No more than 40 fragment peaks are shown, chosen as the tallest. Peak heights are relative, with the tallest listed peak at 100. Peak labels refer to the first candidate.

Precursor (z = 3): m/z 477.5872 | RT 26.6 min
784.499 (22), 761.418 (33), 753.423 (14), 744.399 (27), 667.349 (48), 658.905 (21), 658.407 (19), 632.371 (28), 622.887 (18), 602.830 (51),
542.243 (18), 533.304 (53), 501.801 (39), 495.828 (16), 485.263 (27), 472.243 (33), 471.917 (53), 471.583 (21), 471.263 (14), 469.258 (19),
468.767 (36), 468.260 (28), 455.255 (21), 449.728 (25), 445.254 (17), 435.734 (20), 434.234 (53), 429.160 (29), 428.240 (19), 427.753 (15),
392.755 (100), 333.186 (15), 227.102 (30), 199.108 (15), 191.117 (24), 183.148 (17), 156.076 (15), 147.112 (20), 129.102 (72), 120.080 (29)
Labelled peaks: 199.108: a2, 227.102: b2, 333.186: y3, 429.160: b4, 434.234: y4, 445.254: y8^2, 449.728: b8^2, 471.583: precursor-H2O^3, 471.917: precursor-NH3^3, 501.801: y9^2, 533.304: y5, 542.243: b5, 602.830: y11^2, 632.371: y6, 667.349: y12^2, 761.418: y7
Proposed peptide: PESDLKEVVTASR [very high]
Elemental formula: C60H103N17O23
Calculated monoisotopic mass: 1429.7413 Da
Precursor mass error: -1.0 ppm
Intensity explained: 45%
Backbone bonds with an ion: 9 of 12
Precursor neutral mass: 1429.740 Da
Stretches of unproven order: S3-D4, A11-R13

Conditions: Experimental condition: run type: standard. For these spectra the fragmentation method was HCD. Sample: chemically synthesised peptides.